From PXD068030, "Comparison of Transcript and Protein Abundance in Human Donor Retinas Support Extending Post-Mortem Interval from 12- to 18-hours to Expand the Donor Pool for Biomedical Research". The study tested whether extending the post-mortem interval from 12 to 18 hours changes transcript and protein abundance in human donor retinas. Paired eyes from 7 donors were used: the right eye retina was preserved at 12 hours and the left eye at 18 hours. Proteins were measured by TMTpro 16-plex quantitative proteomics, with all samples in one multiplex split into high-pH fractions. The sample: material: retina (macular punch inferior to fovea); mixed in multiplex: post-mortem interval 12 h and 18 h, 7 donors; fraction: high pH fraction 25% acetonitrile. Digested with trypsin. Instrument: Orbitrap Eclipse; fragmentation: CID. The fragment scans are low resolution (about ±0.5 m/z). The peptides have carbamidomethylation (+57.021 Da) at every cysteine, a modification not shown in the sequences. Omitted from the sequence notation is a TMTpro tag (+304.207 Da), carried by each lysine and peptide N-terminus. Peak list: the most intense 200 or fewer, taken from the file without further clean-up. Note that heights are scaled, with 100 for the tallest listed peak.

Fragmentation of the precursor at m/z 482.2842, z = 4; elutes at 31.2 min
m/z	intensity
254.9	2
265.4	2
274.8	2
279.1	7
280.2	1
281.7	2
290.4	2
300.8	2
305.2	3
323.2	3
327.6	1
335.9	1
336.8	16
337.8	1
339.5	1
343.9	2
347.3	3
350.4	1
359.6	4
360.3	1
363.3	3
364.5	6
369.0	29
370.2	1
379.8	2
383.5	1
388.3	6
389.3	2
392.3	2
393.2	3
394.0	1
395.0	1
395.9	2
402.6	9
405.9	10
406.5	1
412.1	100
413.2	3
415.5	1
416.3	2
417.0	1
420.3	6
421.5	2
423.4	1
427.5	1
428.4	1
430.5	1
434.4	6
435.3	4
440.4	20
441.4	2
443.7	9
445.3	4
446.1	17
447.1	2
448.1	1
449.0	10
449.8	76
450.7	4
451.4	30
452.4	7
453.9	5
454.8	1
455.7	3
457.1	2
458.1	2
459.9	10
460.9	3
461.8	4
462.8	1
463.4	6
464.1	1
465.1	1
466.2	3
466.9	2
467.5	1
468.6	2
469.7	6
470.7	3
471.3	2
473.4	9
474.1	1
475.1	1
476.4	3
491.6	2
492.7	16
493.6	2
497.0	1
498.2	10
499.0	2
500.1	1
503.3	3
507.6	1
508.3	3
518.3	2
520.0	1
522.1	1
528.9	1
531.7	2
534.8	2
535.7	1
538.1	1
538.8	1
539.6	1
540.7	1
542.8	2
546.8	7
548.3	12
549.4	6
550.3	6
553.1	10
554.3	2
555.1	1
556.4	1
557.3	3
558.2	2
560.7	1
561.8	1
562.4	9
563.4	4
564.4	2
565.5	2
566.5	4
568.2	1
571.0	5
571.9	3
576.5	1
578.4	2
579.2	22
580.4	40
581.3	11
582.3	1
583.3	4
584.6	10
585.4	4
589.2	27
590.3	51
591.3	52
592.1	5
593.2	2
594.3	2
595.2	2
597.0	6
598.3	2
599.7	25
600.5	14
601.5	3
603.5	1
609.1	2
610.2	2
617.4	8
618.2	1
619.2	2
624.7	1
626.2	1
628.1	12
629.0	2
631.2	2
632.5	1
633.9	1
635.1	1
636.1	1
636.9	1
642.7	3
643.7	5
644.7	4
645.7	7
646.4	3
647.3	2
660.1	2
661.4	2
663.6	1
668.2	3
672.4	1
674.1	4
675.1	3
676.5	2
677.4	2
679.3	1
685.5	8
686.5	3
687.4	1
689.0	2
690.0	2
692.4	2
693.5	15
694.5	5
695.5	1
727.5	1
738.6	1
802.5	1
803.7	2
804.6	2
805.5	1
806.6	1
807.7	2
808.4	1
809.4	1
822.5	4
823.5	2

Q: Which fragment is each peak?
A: 451.4 y1 | 580.4 y2 | 693.5 y3 | 822.5 y4 | 412.1 y4++ | 628.1 y5++ | 420.3 b1 | 557.3 b2 | 336.8 b3++ | 553.1 b4++ | 617.4 b5++ | 449.8 b6+++ | 562.4 y2-H2O | 421.5 b1 isotope | 452.4 y1 isotope | 581.3 y2 isotope | 694.5 y3 isotope | 823.5 y4 isotope

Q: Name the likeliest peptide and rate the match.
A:
1. DHDKELEK (prob. 99%)

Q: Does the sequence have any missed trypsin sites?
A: 1; cleavage was missed after K4.

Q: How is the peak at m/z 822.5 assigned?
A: The ion y4 gives the peak at m/z 822.5; it corresponds to the last 4 residues (ELEK), charge 1+.

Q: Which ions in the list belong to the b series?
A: b1, b2, b3, b4, b5 and b6.